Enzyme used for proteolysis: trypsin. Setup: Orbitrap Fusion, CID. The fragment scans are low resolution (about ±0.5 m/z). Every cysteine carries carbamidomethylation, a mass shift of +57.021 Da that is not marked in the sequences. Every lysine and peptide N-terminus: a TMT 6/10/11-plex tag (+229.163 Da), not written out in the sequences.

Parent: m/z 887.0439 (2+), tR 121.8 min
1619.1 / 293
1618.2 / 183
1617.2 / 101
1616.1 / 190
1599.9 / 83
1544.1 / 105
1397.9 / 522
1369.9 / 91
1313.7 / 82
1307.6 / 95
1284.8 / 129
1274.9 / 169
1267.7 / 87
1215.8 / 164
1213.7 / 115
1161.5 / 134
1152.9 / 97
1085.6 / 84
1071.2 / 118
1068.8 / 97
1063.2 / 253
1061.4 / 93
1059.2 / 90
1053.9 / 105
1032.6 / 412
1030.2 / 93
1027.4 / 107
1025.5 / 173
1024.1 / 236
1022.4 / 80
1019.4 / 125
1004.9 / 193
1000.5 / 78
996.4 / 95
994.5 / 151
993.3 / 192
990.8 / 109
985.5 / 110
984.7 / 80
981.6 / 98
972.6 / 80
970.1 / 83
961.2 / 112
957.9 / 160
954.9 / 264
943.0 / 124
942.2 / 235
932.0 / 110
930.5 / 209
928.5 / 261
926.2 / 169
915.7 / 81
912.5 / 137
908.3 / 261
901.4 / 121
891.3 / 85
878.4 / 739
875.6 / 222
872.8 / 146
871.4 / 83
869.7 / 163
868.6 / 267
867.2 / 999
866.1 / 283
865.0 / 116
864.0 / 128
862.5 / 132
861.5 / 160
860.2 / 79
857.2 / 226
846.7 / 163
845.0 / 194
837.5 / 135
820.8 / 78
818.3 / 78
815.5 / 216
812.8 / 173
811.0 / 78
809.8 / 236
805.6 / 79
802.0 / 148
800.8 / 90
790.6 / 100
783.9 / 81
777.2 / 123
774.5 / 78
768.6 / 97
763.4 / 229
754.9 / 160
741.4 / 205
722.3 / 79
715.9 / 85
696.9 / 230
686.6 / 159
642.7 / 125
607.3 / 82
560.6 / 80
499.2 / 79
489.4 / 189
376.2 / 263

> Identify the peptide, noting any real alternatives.
LRLEVNMQALK (near certain, 99%)

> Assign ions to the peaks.
mz,ion
376.2,y1
489.4,y2
499.2,b2
560.6,y3
741.4,b4
878.4,prec-H2O^2
1032.6,y7
1085.6,b7
1161.5,y8
1213.7,b8
1267.7,b9-NH3
1274.9,y9
1284.8,b9
1397.9,b10